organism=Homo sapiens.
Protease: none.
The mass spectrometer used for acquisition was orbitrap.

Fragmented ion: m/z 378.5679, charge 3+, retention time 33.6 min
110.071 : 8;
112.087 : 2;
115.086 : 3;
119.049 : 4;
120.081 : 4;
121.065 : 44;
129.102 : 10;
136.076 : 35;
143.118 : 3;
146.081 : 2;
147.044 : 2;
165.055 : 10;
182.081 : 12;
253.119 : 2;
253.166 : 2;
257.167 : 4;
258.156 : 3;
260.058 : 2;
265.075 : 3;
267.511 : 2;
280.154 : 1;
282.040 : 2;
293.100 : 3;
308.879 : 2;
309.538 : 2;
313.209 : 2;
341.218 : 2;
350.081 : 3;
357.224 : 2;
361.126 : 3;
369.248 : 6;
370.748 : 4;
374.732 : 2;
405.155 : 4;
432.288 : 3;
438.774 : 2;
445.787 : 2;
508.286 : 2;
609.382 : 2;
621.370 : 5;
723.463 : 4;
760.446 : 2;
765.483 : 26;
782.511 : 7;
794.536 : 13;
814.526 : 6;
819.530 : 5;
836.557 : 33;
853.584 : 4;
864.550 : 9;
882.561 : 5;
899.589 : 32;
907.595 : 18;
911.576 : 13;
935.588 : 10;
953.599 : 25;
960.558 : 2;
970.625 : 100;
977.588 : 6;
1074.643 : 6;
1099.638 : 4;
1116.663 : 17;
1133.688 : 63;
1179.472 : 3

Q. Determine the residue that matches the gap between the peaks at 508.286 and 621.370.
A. The observed gap, 113.084, agrees with the residue mass of leucine or isoleucine (L/I), 113.084.

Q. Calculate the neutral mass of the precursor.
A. It is 1132.682 Da, since (m/z − 1.00728) × 3 gives that value.

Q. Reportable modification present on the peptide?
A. No.

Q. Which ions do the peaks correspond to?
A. 112.087 = imm R-NH3; 136.076 = imm Y; 182.081 = y1; 253.119 = y2; 257.167 = b4++; 258.156 = b2; 357.224 = b3; 432.288 = b7-H2O++; 438.774 = y7++; 508.286 = y4; 609.382 = b5-NH3; 621.370 = y5; 760.446 = y6-NH3; 765.483 = b6-NH3; 782.511 = b6; 864.550 = b7-NH3; 935.588 = b8-NH3; 960.558 = y8-NH3; 977.588 = y8; 1133.688 = precursor

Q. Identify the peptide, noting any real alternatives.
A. RTVRLRVAY - 99%

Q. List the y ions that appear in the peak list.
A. y1, y2, y4, y5, y7 and y8.

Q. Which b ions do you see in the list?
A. b2, b3, b4 and b6.

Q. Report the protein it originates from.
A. Sialic acid-binding Ig-like lectin 10 (SIGLEC10, Q96LC7), residues 228 to 236; number of other genes with the same peptide: 1.

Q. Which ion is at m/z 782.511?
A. The ion b6 gives the peak at m/z 782.511; it corresponds to the first 6 residues (RTVRLR), charge 1+.